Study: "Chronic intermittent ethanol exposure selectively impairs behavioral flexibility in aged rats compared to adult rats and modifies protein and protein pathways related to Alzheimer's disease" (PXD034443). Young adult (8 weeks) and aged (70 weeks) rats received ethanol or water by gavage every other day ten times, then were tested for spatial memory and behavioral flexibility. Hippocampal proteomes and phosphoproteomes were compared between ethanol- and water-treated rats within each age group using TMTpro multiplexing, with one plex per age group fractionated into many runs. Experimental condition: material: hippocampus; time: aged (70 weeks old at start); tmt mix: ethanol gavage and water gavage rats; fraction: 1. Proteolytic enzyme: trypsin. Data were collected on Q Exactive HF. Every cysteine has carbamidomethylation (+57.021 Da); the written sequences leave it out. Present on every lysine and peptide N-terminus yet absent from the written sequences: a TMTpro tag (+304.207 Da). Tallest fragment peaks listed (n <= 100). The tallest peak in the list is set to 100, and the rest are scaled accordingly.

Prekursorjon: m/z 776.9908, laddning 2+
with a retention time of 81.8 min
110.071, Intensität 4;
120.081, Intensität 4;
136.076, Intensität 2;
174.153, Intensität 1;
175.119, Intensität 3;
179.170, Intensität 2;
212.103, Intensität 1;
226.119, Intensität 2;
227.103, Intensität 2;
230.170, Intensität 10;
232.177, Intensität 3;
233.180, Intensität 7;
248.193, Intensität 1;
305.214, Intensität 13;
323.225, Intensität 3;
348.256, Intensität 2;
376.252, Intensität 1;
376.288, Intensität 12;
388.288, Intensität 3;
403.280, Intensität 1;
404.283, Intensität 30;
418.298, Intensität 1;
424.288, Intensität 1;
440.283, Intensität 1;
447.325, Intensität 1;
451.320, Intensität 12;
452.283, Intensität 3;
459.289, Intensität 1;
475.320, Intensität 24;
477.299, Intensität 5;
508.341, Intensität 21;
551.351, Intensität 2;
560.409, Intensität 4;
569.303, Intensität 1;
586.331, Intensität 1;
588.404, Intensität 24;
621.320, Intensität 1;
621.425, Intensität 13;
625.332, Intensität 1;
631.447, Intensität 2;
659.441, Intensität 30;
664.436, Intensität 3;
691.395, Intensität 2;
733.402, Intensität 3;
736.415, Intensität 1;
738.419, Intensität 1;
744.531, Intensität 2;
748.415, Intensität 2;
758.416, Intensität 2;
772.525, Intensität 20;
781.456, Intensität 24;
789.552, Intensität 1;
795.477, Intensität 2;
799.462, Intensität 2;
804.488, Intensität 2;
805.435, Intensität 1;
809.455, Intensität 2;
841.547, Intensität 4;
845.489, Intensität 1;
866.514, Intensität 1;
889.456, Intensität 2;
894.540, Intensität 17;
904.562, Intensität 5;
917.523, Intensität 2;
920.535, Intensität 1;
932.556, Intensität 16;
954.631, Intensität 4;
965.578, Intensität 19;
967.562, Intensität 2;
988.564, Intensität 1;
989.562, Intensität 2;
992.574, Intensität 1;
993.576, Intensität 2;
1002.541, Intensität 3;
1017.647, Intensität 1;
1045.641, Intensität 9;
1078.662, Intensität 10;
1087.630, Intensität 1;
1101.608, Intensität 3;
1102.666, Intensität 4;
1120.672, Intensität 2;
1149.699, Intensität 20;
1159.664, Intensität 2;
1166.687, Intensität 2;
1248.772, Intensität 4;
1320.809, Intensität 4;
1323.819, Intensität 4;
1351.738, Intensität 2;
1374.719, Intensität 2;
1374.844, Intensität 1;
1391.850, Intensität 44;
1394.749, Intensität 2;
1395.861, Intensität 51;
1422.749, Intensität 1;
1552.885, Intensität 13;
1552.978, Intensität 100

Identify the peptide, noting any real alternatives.
VALALCLGK
Estimated confidence: confident, 99%

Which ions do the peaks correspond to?
451.32 → y1
508.34 → y2
621.43 → y3
781.46 → y4
894.54 → y5
965.58 → y6
1078.66 → y7
1149.70 → y8
404.28 → b1
475.32 → b2
588.40 → b3
659.44 → b4
772.53 → b5
932.56 → b6
1045.64 → b7
1102.67 → b8
376.29 → a1
447.33 → a2
560.41 → a3
631.45 → a4
744.53 → a5
904.56 → a6
1017.65 → a7
1552.98 → parent
305.21 → tag ion

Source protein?
ATP-binding cassette sub-family E member 1 (Abce1, A6IYH8), residues 470 to 478.